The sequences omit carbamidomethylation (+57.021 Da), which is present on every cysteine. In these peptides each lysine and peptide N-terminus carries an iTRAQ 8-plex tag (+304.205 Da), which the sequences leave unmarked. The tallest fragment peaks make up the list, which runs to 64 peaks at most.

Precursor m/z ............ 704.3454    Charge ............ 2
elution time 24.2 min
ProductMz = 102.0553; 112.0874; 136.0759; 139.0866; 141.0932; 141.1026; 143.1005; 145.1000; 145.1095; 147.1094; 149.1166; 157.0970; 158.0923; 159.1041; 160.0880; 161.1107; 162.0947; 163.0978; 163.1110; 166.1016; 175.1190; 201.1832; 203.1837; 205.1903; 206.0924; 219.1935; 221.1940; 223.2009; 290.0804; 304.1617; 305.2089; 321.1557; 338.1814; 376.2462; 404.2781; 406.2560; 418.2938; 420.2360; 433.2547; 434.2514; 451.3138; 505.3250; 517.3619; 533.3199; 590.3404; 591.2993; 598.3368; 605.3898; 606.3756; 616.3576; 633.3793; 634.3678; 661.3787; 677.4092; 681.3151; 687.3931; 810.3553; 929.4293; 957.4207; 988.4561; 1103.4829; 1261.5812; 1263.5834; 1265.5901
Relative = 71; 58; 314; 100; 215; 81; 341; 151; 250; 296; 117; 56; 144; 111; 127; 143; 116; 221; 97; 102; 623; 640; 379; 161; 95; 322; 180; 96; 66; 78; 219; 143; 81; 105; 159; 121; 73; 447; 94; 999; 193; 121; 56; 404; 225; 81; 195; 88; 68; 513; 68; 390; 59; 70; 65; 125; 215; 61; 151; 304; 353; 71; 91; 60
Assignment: DTCEFLYR
Confidence in the match: confident
PTMs: only the fixed ones | Formula: C55[13C]7H94N15[15N]O19S | Monoisotopic mass: 1406.6807 Da | Mass error: -3.2 ppm | Order not shown by the fragments: T2-C3
Interpreted peaks:
102.0553: Imm-E
112.0874: Imm-R-NH3
136.0759: Imm-Y
158.0923: y1-NH3
175.1190: y1
305.2089: tag ion
321.1557: y2-NH3
338.1814: y2
420.2360: b1
433.2547: y3-H2O
598.3368: y4
681.3151: b3
810.3553: b4
929.4293: a5
957.4207: b5
988.4561: y7

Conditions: The specimen is from Microcystis aeruginosa. Experimental condition: strain: FACHB-905; material: cells; medium: BG-11 with varied phosphorus; time: 7 days; mixed conditions: phosphorus 5.4 mg/L (2 replicates), 0.054 mg/L (3 replicates), 0 mg/L (3 replicates); fraction: SCX fraction 6. The proteins had been digested by trypsin. Fragmentation was carried out by HCD, with Q Exactive HF as the instrument.